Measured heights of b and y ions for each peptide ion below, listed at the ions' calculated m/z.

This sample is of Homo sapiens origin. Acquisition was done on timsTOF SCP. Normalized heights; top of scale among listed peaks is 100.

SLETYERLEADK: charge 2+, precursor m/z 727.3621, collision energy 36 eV
262.140 64 y2
330.166 62 b3
333.177 100 y3
431.214 67 b4
462.219 47 y4
575.304 80 y5
731.405 35 y6
860.447 53 y7
879.421 64 b7
1023.511 39 y8
1121.547 41 b9
1124.558 71 y9
1253.601 62 y10

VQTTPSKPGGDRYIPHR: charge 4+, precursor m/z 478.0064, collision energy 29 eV
409.231 63 y3
421.243 71 y6²⁺
477.256 60 b10²⁺
522.315 16 y4
527.282 79 b5
535.778 58 y9²⁺
584.305 39 y10²⁺
648.352 73 y11²⁺
685.378 72 y5
691.868 61 y12²⁺
740.394 100 y13²⁺

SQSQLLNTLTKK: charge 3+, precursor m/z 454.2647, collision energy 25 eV
275.208 24 y2
303.130 25 b3
352.719 50 y6²⁺
376.255 8 y3
409.261 100 y7²⁺
431.188 32 b4
465.803 22 y8²⁺
489.340 25 y4
544.273 63 b5
573.348 61 y10²⁺
590.387 39 y5
657.357 56 b6
704.430 30 y6
817.514 9 y7
930.598 15 y8

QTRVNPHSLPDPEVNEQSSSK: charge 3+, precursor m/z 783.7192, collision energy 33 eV
417.222 42 b7²⁺
460.738 59 b8²⁺
517.281 100 b9²⁺
536.267 27 y5
552.762 35 y10²⁺
623.320 72 b11²⁺
658.802 62 y12²⁺
779.353 40 y7
971.474 35 b17²⁺
1033.554 29 b9
1104.517 33 y10
1245.633 19 b11

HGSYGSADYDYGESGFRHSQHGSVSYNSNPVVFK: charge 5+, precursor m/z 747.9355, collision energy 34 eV
282.120 22 b3
294.181 22 y2
352.211 74 y6²⁺
388.154 45 b8²⁺
393.250 46 y3
445.183 42 b4
492.318 30 y4
502.204 32 b5
534.280 70 y9²⁺
589.237 46 b6
589.371 100 y5
660.274 46 b7
703.414 55 y6
767.886 33 y14²⁺
775.301 86 b8
790.446 38 y7
904.489 46 y8
1053.391 42 b10

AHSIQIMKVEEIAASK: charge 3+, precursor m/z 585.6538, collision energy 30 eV
489.303 40 y5
537.278 62 b5
553.300 82 y10²⁺
618.346 65 y6
633.829 86 b11²⁺
650.362 35 b6
673.871 74 y12²⁺
690.371 72 b12²⁺
725.890 67 b13²⁺
730.413 68 y13²⁺
747.388 75 y7
773.929 100 y14²⁺
781.403 45 b7
846.457 67 y8
909.497 17 b8
974.552 57 y9
1218.676 41 y11

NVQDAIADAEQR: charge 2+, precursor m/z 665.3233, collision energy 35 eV
214.119 28 b2
303.178 9 y2
342.177 44 b3
432.220 16 y3
457.204 43 b4
503.257 50 y4
528.241 41 b5
618.284 49 y5
641.325 18 b6
689.321 100 y6
802.405 57 y7
873.442 30 y8
988.469 30 y9
1116.528 33 y10

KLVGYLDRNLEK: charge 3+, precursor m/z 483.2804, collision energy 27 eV
276.155 33 y2
341.255 47 b3
389.239 56 y3
444.251 90 y7²⁺
473.279 78 b8²⁺
530.301 33 b9²⁺
554.293 100 y9²⁺
561.340 29 b5
586.843 69 b10²⁺
603.828 62 y10²⁺
651.364 51 b11²⁺
659.383 37 y5
660.370 53 y11²⁺
774.410 39 y6
789.451 49 b7
887.495 36 y7
1050.558 35 y8
1059.595 31 b9
1107.579 48 y9

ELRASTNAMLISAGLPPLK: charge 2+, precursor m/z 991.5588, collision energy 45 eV
454.302 73 y4
557.304 42 b5
624.408 30 y6
843.432 100 b8
1087.556 31 b10